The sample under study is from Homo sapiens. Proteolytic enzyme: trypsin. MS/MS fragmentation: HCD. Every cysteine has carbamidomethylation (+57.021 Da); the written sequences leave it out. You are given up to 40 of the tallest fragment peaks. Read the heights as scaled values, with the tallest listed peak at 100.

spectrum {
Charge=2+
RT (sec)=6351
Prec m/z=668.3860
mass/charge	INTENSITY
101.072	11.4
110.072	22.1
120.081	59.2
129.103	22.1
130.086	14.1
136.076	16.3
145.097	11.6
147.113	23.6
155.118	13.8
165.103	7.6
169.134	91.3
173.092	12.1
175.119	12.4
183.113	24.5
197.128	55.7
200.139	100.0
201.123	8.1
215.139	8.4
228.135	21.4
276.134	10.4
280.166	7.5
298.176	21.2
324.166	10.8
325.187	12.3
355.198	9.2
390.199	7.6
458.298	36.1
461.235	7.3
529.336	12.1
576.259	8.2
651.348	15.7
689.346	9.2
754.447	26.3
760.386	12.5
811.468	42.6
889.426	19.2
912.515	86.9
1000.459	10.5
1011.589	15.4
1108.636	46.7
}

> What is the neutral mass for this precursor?
1334.757 Da, where the mass equals 2 times (m/z − 1.00728).

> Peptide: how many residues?
Length: 13 residues.

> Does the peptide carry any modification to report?
Modifications to report: none.

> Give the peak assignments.
y1 (147.113) | y4 (458.298) | y5 (529.336) | y7 (754.447) | y8 (811.468) | y9 (912.515) | y10 (1011.589) | y11 (1108.636) | b2 (228.135) | b3 (325.187) | y1-H2O (129.103) | y1-NH3 (130.086) | a2 (200.139) | internal PV-CO (169.134) | internal VT-H2O (183.113) | internal PV (197.128) | internal VT (201.123) | internal TI (215.139) | internal PVT-H2O (280.166) | internal PVT (298.176) | internal PVTG (355.198) | imm Q (101.072)

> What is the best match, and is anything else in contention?
NLPVTGPQAPTIK (secure, 99%)

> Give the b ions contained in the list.
b2 and b3.

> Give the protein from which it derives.
Epithelial sodium channel subunit gamma (SCNN1G, P51170), residues 14 to 26.

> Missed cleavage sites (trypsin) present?
No.

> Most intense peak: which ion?
m/z 200.139 is labelled a2, which refers to the first 2 residues (NL), charge 1+, minus CO.